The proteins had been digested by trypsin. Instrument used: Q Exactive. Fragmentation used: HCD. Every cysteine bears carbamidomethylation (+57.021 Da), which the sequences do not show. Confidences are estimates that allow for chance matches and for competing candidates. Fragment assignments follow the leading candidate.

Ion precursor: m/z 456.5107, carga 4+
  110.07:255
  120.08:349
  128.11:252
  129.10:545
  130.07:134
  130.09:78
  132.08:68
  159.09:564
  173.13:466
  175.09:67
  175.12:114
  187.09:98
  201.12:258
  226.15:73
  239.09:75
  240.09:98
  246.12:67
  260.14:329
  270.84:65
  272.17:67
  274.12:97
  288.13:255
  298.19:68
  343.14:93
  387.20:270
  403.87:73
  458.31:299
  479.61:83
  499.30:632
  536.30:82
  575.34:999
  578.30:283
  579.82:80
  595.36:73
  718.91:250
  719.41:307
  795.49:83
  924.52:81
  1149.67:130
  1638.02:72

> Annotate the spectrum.
  175.12 y1 +R
  458.31 y4 +GLL
  595.36 y5 +H
  298.19 y5++
  795.49 y7 +TV
  924.52 y8 +E
  1149.67 y10 +PK
  575.34 y10++
  718.91 y13++ +SSI
  479.61 y13+++
  201.12 b2 +VT
  387.20 b3 +W
  173.13 a2
  226.15 PK internal
  260.14 TW-CO internal
  288.13 TW internal
  110.07 immonium H
  159.09 immonium W
  719.41 y13++ M+1

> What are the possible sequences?
  VTWSSIPKETVHGLLR (prob. 99%)

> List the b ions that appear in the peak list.
b2 and b3.

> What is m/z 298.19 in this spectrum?
The ion y5++ gives the peak at m/z 298.19; it corresponds to the last 5 residues (HGLLR), charge 2+.

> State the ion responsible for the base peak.
The peak at m/z 575.34 belongs to y10++, i.e. the last 10 residues (PKETVHGLLR), charge 2+.

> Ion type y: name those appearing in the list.
y1, y4, y5, y7, y8, y10 and y13.